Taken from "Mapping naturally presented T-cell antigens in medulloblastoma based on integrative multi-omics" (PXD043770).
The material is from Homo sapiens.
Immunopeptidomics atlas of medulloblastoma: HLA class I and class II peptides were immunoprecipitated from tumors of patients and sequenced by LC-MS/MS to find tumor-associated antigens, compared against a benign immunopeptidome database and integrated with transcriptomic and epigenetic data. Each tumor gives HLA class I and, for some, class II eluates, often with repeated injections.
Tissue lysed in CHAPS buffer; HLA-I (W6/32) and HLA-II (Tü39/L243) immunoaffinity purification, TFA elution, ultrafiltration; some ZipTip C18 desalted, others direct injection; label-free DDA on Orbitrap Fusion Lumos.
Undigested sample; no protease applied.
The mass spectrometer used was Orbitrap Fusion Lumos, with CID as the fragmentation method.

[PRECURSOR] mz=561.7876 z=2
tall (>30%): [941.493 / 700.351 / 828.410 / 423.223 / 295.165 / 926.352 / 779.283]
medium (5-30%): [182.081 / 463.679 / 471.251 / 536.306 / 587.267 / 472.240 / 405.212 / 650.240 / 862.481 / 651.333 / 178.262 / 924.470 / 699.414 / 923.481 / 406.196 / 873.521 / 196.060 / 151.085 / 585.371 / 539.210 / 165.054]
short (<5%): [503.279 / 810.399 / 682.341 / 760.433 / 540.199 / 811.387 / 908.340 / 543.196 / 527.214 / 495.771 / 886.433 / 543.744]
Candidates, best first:
* LTEQDLQLY (99%)
Molecular formula: C50H79N11O18
Precursor error: +0.2 ppm
Share of listed intensity explained: 69%
Bonds covered: 5 of 8
Source protein: Tyrosine-protein kinase JAK2 (JAK2, O60674)
Organism: Homo sapiens
Residues the ladder does not order: L1-Q4
Fragment annotation:
182.081 → y1
295.165 → y2
405.212 → y3-H2O
406.196 → y3-NH3
423.223 → y3
472.240 → b4
536.306 → y4
587.267 → b5
651.333 → y5
682.341 → b6-H2O
700.351 → b6
810.399 → b7-H2O
811.387 → b7-NH3
828.410 → b7
923.481 → b8-H2O
924.470 → b8-NH3
941.493 → b8